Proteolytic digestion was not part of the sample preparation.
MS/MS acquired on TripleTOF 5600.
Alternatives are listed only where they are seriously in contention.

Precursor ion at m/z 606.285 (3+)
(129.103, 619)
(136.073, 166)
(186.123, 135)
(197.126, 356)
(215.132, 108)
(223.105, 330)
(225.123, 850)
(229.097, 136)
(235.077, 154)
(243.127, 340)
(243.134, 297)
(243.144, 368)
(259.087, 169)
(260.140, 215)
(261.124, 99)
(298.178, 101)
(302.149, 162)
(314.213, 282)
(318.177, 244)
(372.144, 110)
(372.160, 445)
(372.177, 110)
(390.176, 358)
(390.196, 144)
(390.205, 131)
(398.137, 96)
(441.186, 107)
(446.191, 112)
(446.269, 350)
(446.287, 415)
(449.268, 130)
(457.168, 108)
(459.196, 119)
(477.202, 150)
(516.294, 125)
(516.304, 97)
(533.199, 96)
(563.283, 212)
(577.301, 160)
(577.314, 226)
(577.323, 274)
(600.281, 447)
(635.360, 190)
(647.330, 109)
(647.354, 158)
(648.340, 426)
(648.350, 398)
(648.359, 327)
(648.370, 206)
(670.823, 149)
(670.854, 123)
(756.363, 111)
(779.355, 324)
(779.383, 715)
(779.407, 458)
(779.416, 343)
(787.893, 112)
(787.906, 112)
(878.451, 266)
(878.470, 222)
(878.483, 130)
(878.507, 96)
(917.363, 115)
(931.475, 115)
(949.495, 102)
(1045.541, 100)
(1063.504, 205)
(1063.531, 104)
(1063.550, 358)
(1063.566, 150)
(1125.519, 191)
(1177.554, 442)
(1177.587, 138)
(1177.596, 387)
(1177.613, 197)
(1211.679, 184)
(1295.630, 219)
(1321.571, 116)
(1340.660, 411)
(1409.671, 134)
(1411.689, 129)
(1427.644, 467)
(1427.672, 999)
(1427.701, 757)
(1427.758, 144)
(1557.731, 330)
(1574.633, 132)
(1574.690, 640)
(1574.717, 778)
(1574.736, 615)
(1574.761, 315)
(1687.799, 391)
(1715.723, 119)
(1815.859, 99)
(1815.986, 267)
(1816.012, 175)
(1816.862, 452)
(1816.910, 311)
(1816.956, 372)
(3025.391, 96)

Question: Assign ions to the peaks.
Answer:
| m/z | ion |
|---|---|
| 318.18 | y3 +GKN |
| 446.27 | y4 +K |
| 577.31 | y5 +M |
| 648.35 | y6 +A |
| 779.38 | y7 +M |
| 390.20 | y7(2+) |
| 878.45 | y8 +V |
| 949.50 | y9 +A |
| 1063.53 | y11 +GG |
| 1177.59 | y12 +N |
| 1340.66 | y13 +Y |
| 670.82 | y13(2+) |
| 1427.67 | y14 +S |
| 1574.72 | y15 +M(ox) |
| 1687.80 | y16 +I |
| 243.13 | b2 +(ac)-SI |
| 390.18 | b3 +M(ox) |
| 477.20 | b4 +S |
| 243.14 | y2-H2O |
| 1409.67 | y14-H2O |
| 779.36 | y15-NH3(2+) |
| 225.12 | b2-H2O |
| 372.16 | b3-H2O |
| 459.20 | b4-H2O |
| 600.28 | precursor-H2O(3+) |
| 398.14 | internal-M(ox)SY |
| 136.07 | immonium Y |

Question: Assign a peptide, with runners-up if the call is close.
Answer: (ac)-SIM(ox)SYNGGAVMAMKGKN
Estimated confidence: 0.99

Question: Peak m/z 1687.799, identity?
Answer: The peak at m/z 1687.799 comes from y16, that is, the last 16 residues (IMSYNGGAVMAMKGKN), charge 1+.

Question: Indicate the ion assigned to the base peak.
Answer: The peak at m/z 1427.672 belongs to y14, i.e. the last 14 residues (SYNGGAVMAMKGKN), charge 1+.

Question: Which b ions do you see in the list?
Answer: b2, b3 and b4.